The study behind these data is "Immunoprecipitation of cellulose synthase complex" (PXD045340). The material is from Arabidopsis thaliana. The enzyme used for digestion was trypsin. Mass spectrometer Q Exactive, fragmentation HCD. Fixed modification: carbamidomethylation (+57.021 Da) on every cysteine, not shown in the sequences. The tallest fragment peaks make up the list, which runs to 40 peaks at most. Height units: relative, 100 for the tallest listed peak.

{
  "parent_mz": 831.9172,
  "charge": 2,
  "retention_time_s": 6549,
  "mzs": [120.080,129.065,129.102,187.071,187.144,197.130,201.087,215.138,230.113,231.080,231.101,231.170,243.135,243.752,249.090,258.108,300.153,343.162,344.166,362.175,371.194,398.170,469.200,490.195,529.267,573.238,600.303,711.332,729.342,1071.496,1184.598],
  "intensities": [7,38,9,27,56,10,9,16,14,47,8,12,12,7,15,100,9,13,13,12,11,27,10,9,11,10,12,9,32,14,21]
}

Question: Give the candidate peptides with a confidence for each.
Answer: AGELSAAEIDNLM(ox)TIV [secure, 99%]

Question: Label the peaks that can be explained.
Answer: 129.065 -> b2 | 187.071 -> internal-GE | 187.144 -> internal-TI-CO | 197.130 -> internal-TI-H2O | 201.087 -> internal-AE | 215.138 -> internal-TI | 230.113 -> a3 | 231.080 -> internal-M(ox)T-H2O | 231.170 -> y2 | 243.135 -> internal-EL | 249.090 -> internal-M(ox)T | 258.108 -> b3 | 300.153 -> internal-GEL | 343.162 -> internal-IDN | 344.166 -> internal-LM(ox)T-H2O | 362.175 -> internal-LM(ox)T | 371.194 -> b4 | 490.195 -> internal-DNLM(ox) | 529.267 -> b6 | 600.303 -> b7 | 711.332 -> b8-H2O | 729.342 -> b8 | 1071.496 -> b11 | 1184.598 -> b12

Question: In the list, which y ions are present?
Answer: y2.

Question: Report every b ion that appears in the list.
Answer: b2, b3, b4, b6, b7, b8, b11 and b12.

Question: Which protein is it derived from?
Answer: Small ribosomal subunit protein uS13z/uS13y/uS13x (RPS18A, P34788), residues 56 to 71 (other genes whose proteins hold it: 2).

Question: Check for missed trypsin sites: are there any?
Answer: Missed cleavages: none.